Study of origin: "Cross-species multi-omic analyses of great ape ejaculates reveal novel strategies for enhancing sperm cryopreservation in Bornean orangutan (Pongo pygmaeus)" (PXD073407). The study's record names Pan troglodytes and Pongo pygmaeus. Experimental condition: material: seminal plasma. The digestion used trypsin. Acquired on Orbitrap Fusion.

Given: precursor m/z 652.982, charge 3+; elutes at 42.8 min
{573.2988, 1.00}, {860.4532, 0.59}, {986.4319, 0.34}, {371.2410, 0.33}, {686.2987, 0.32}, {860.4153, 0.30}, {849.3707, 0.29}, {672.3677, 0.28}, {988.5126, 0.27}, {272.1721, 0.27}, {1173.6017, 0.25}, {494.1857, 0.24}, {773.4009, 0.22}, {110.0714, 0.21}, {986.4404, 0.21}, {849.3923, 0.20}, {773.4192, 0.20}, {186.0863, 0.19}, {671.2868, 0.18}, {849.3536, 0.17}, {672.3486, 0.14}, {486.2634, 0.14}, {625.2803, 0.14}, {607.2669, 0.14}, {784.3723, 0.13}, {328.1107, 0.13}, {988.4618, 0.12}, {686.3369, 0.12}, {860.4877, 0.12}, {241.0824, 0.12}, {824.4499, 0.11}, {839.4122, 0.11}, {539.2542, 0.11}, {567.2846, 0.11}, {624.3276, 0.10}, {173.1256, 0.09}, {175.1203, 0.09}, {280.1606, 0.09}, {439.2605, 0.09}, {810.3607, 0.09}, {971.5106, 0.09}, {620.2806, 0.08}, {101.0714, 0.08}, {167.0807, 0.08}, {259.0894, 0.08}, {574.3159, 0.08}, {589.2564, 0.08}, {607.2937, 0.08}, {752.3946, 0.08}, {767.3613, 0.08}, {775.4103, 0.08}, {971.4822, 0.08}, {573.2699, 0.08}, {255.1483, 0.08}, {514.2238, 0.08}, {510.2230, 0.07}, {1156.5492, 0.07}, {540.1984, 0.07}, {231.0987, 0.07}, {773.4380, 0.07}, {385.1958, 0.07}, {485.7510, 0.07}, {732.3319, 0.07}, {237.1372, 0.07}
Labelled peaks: 101.0714 [immonium Q], 175.1203 [y1], 186.0863 [int. GQ], 231.0987 [a2], 241.0824 [b2-H2O], 255.1483 [y2-NH3], 259.0894 [b2], 272.1721 [y2], 328.1107 [b3-H2O], 371.2410 [y3], 485.7510 [y9-H2O++], 486.2634 [y4], 540.1984 [b5-H2O], 573.2988 [y5], 671.2868 [b6], 672.3677 [y6], 773.4192 [y7], 784.3723 [b7], 860.4532 [y8], 971.4822 [y9-NH3], 988.5126 [y9], 1156.5492 [y11-NH3], 1173.6017 [y11]
Call: EESPS[Formyl]LIGQQSTVSDVPR
Assignment confidence: 70%
Other contenders: EES[Formyl]PSLIGQQSTVSDVPR (confidence 15%)
Too few site-determining ions to place the modification firmly.
Measured neutral mass: 1955.924 Da